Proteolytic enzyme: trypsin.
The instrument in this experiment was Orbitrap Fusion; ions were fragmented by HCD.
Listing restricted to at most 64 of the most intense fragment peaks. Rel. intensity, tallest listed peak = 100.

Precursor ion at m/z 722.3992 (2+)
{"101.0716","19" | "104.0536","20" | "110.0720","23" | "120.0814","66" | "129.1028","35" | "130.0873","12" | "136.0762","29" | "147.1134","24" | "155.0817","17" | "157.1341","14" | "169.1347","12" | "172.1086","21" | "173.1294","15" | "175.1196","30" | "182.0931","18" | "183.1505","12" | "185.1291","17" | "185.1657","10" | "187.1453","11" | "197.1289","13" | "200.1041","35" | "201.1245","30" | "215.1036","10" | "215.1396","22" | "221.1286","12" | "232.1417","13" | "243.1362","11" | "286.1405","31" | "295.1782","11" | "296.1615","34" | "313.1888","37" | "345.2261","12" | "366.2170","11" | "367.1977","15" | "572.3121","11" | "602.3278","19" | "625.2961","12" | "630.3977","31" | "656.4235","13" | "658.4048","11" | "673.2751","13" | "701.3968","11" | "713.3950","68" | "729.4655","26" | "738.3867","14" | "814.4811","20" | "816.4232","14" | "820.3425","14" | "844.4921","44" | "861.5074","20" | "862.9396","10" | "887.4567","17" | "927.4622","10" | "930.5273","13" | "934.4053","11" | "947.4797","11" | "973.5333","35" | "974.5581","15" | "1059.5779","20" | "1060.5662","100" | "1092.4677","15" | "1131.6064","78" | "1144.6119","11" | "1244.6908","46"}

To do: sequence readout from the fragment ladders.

With a charge of 2+, the precursor at m/z 722.3992 amounts to 1442.784 Da as a neutral molecule.

y ladder as read from the C-terminus, with water plus a proton (19.018) as the base:
y1 175.1196: +156.1018 = R
y2 232.1417: +57.0221 = G
y3 345.2261: +113.0844 = L/I
y(n) 630.3977: +285.1716 = residues not identified by this step
y(n) 729.4655: +99.0678 = V
y(n) 844.4921: +115.0266 = D
y(n) 973.5333: +129.0412 = E
y(n) 1060.5662: +87.0329 = S
y(n) 1131.6064: +71.0402 = A
y(n) 1244.6908: +113.0844 = L/I
MH+ minus the last y ion: 199.10 = perhaps A + Q (order unknown)

b series, reading in from the N-terminus, initial value a proton (1.007):
b2 200.1041: +199.0968 = perhaps A + Q (order unknown)
b3 313.1888: +113.0847 = L/I

So far the sequence reads <199.0968>LASEDV<285.1716>LGR, with masses in place of the unread parts. Any L could be I.

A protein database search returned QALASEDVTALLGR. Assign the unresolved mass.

QA accounts for the 199.0968 gap (calc. 199.096).
TAL accounts for the 285.1716 gap (calc. 285.169).
Calculated mass 1442.773 Da; observed 1442.784 Da.

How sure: high, 99%
Marked peaks:
| m/z | ion |
|---|---|
| 101.0716 | a1 |
| 157.1341 | AL-CO internal |
| 172.1086 | a2 |
| 173.1294 | VT-CO internal |
| 175.1196 | y1 |
| 182.0931 | b2-H2O |
| 185.1291 | AL internal |
| 200.1041 | b2 |
| 201.1245 | VT internal |
| 215.1036 | DV internal |
| 232.1417 | y2 |
| 295.1782 | b3-H2O |
| 296.1615 | b3-NH3 |
| 313.1888 | b3 |
| 345.2261 | y3 |
| 366.2170 | b4-H2O |
| 367.1977 | b4-NH3 |
| 630.3977 | y6 |
| 713.3950 | parent-H2O^2+ |
| 729.4655 | y7 |
| 844.4921 | y8 |
| 973.5333 | y9 |
| 1060.5662 | y10 |
| 1131.6064 | y11 |
| 1244.6908 | y12 |